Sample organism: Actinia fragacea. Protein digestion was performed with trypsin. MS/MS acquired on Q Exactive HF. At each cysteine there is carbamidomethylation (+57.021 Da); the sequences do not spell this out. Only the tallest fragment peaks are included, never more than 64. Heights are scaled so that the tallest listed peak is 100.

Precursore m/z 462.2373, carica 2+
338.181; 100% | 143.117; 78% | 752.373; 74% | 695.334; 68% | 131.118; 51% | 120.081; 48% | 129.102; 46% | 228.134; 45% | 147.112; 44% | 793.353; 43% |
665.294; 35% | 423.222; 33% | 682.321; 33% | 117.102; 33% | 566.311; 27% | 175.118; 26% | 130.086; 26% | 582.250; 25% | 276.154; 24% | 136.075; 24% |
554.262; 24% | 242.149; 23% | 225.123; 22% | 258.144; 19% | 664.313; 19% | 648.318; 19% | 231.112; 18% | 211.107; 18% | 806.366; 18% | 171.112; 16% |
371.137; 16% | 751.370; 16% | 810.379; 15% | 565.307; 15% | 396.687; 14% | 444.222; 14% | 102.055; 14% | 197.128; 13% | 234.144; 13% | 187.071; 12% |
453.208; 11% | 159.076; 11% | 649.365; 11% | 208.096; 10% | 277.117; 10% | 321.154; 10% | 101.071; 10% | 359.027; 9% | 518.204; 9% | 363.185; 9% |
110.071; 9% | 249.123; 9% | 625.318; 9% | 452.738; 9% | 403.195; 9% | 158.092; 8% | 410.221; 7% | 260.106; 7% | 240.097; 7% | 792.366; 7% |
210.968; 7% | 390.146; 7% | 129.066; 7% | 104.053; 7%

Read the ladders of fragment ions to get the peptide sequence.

In neutral form, the 2+ precursor at m/z 462.2373 has a mass of 922.460 Da.

y series (read from the C-terminus; start 19.018, water plus a proton):
y1 147.112: +128.094 = K
y2 276.154: +129.042 = E
y3 423.222: +147.068 = F
y4 554.262: +131.040 = M
y5 682.321: +128.059 = Q
y6 810.379: +128.058 = Q
Last y ion to whole peptide (MH+): 113.09 = L/I

b series, read from the N-terminus, starting from a proton (1.007):
b2 242.149: +241.142 = a gap that may be L/I + Q (this step gives no order)
b? 648.318: +406.169 = a gap, left open
The last b ion falls 257.14 short of MH+ minus water, which corresponds to a gap that may be E + K, or R + T (this step gives no order)

Matched peptide: LQQMFEK. Calculated mass: 922.458 Da. The steps do not tell L from I, so the letters chosen there are not shown by the ladders.

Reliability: 99%
Matched peaks: 147.112 y1 +K, 276.154 y2 +E, 423.222 y3 +F, 554.262 y4 +M, 682.321 y5 +Q, 810.379 y6 +Q, 242.149 b2 +LQ, 648.318 b5 +QMF, 129.102 y1-H2O, 130.086 y1-NH3, 258.144 y2-H2O, 664.313 y5-H2O, 665.294 y5-NH3, 792.366 y6-H2O, 793.353 y6-NH3, 396.687 y6-H2O++, 225.123 b2-NH3, 101.071 imm(Q), 102.055 imm(E), 104.053 imm(M), 120.081 imm(F)